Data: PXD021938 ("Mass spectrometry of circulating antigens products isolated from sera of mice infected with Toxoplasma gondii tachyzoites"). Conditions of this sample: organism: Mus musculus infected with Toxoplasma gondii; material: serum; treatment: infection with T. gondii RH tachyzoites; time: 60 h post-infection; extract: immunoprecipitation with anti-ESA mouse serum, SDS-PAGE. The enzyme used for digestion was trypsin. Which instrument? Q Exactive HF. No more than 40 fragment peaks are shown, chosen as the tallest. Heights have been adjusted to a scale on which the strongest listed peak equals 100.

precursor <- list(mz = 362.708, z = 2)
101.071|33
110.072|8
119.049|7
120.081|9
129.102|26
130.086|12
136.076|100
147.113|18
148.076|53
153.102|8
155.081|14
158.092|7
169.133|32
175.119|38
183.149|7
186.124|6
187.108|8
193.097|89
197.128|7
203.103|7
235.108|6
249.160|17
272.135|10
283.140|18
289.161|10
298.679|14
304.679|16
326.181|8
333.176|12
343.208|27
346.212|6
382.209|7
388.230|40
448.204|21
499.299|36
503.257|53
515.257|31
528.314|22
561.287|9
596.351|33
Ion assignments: 101.071 a1, 158.092 y1-NH3, 175.119 y1, 283.140 b3, 298.679 y6(2+), 326.181 y3-NH3, 343.208 y3, 382.209 b4, 499.299 y5, 596.351 y6
Putative peptide: (+57.02)-APGVPAR (85%); anything else (15%)
Formula: C31H53N11O9 | Calculated monoisotopic mass: 723.4028 Da | Explained intensity: 25% | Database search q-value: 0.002 | Measured neutral mass: 723.401 Da | Residues the ladder does not order: P5-A6